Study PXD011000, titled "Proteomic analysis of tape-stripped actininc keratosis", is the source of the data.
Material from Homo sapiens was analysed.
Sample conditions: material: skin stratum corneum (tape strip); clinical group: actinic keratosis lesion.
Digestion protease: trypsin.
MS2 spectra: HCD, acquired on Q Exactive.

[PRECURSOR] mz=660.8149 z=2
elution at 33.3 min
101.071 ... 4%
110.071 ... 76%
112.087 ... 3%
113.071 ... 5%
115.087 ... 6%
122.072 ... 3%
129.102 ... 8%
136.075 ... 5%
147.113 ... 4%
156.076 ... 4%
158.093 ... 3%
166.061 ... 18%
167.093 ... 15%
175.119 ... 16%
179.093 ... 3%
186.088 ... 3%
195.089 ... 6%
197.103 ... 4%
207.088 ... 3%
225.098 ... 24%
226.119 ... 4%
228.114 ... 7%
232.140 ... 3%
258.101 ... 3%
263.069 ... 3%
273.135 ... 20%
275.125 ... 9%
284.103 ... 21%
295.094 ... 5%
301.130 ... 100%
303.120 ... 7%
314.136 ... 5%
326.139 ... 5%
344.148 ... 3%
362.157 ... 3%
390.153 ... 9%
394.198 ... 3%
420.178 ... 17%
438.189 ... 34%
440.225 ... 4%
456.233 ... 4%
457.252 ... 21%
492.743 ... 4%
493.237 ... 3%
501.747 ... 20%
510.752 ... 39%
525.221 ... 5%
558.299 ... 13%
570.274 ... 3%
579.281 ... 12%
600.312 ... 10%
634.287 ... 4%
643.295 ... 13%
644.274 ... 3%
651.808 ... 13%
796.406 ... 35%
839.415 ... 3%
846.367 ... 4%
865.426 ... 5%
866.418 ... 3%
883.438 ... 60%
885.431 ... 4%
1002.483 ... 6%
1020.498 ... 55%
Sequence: YHHSHTTPQGR
Estimated confidence: 99%
Next best: none
PTMs: none
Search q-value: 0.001
From protein: Filaggrin (FLG, P20930)
Protein positions: 1517-1527
Residues the ladder does not order: H5-T6, P8-Q9
Assigned peaks:
- 301.130: b2+
- 110.071: imm. H
- 883.438: y8+
- 1020.498: y9+
- 510.752: y9++
- 796.406: y7+
- 438.189: b3+
- 225.098: int HS
- 457.252: y4+
- 273.135: a2+
- 501.747: y9-H2O++
- 420.178: b3-H2O+
- 175.119: y1+
- 651.808: parent-H2O++
- 558.299: y5+
- 579.281: y10++
- 275.125: int HH
- 1002.483: y9-H2O+
- 136.075: imm. Y
- 865.426: y8-H2O+
- 525.221: b4+
- 226.119: int PQ
- 440.225: y4-NH3+
- 846.367: b7-H2O+
- 197.103: int HS-CO
- 101.071: imm. Q
- 158.093: y1-NH3+
- 186.088: int QG
- 362.157: int HHS
- 570.274: y10-H2O++
- 232.140: y2+
- 207.088: int HS-H2O
- 644.274: b5-H2O+
- 112.087: imm. R-NH3
- 344.148: int HHS-H2O
- 866.418: y8-NH3+